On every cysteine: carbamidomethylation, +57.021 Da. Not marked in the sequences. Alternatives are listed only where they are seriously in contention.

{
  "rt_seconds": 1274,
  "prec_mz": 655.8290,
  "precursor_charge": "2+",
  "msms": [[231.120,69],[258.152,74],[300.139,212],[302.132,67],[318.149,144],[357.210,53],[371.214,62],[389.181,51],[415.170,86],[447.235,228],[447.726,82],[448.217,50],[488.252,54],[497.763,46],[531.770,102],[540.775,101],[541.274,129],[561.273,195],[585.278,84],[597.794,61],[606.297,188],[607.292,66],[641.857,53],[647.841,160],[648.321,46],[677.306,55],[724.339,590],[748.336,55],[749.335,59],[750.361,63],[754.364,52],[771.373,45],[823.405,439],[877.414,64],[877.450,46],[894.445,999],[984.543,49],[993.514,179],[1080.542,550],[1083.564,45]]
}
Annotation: 447.24 y_3, 561.27 y_4, 724.34 y_5, 823.41 y_6, 894.45 y_7, 447.73 y_7++, 993.51 y_8, 1080.54 y_9, 540.78 y_9++, 606.30 y_10++, 318.15 b_3, 488.25 b_5, 877.41 y_7-NH3, 531.77 y_9-H2O++, 300.14 b_3-H2O, 357.21 int SVAV, 389.18 int MSVA, 415.17 int YNH, 448.22 int AVYN, 541.27 y_9++ isotope
Peptide call: VMSVAVYNHYK, 99%
Modifications: none
Molecular formula: C60H91N15O16S
Calculated monoisotopic mass: 1309.6489 Da
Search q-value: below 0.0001
Source protein: ATP-dependent Clp protease ATP-binding subunit ClpX (clpX, A0A444VTH6)
Protein positions: 82-92
Residues whose order the peaks leave open: H9-K11

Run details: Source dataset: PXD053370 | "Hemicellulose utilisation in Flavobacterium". The sample is from Flavobacterium sp. F52. Sample conditions: strain: DSM2064 (UW101); material: whole cells; medium: minimal A medium with glucose. The sample was digested using trypsin. These spectra were measured on Orbitrap Fusion.